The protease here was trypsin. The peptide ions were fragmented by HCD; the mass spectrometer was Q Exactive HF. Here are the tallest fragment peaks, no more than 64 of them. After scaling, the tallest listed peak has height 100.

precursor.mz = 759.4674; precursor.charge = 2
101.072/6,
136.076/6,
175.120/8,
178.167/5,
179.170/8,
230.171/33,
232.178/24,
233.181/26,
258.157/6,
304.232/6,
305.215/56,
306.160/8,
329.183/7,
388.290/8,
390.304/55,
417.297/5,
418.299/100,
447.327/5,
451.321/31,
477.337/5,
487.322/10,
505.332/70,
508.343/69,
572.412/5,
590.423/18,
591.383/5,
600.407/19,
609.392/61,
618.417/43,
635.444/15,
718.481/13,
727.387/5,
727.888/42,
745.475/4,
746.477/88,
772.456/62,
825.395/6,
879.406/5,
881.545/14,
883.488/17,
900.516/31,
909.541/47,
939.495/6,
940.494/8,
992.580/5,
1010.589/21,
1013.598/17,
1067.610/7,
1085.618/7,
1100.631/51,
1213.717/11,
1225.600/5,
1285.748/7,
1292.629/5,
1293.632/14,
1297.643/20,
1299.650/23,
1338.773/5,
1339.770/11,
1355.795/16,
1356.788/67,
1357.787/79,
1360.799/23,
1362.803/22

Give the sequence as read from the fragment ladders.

Precursor record: m/z 759.4674 | charge 2+ | neutral mass 1516.920 Da.

In the y series, reading runs from the C-terminus and begins at water plus a proton (19.018):
y1 451.321: +432.303 = K(+304.21)
y2 508.343: +57.022 = G
y3 609.392: +101.049 = T
y4 772.456: +163.064 = Y
y5 900.516: +128.060 = Q
y6 1013.598: +113.082 = L/I
y7 1100.631: +87.033 = S
Interval from the last y ion to the full peptide (MH+): 417.30 = L/I with the terminal +304.21

Take a proton (1.007) as the start and read the b series from the N-terminus:
b1 418.299: +417.292 = L/I with the terminal +304.21
b2 505.332: +87.033 = S
b3 618.417: +113.085 = L/I
b4 746.477: +128.060 = Q
b5 909.541: +163.064 = Y
b6 1010.589: +101.048 = T
b7 1067.610: +57.021 = G
From the end of the b ladder to the whole peptide (MH+, less water): 432.31 = K(+304.21)

The matching peptide is (tmtpro)-ISLQYTGK(tmtpro); 1516.911 Da is its calculated mass. Caveat: nothing in these steps tells L from I.

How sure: confident
Ions assigned:
  101.072 Imm-Q
  136.076 Imm-Y
  305.215 cleaved tag
  329.183 internal-SLQ
  390.304 a_1
  418.299 b_1
  451.321 y_1
  477.337 a_2
  487.322 b_2-H2O
  505.332 b_2
  508.343 y_2
  590.423 a_3
  591.383 y_3-H2O
  600.407 b_3-H2O
  609.392 y_3
  618.417 b_3
  718.481 a_4
  746.477 b_4
  772.456 y_4
  881.545 a_5
  883.488 y_5-NH3
  900.516 y_5
  909.541 b_5
  992.580 b_6-H2O
  1010.589 b_6
  1013.598 y_6
  1067.610 b_7
  1100.631 y_7